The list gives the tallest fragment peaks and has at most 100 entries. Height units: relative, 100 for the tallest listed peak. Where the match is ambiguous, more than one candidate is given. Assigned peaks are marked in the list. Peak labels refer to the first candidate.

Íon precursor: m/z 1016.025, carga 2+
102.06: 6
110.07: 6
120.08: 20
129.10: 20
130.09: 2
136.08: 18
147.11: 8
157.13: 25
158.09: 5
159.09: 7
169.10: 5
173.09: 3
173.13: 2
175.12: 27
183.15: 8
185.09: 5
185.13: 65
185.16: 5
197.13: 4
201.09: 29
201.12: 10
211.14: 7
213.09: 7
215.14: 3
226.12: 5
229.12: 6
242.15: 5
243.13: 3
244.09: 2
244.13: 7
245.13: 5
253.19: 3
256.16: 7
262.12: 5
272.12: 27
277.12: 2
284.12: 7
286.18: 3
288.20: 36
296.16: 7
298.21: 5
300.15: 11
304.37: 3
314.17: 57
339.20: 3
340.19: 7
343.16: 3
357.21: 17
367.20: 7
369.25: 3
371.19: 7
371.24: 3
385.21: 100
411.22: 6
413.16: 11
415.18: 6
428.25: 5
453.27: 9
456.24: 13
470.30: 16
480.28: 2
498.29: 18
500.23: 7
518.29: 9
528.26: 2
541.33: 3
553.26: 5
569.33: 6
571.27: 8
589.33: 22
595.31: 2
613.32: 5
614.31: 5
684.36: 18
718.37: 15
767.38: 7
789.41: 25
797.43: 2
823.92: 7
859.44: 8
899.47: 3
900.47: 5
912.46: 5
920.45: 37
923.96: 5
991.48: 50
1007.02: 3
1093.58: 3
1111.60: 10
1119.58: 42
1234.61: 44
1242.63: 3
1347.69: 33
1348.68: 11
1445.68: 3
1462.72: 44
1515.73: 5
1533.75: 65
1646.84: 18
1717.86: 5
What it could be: unknown

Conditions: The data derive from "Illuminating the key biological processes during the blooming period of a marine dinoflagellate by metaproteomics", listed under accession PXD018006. The specimen is from Prorocentrum donghaiense. Sample details: material: cells (field phytoplankton); setting: coastal sea, dinoflagellate bloom area; extract: tryptic peptides, high-pH reversed-phase fraction. The protein sample was treated with trypsin for digestion. Spectra were acquired by HCD fragmentation; the instrument was Q Exactive HF.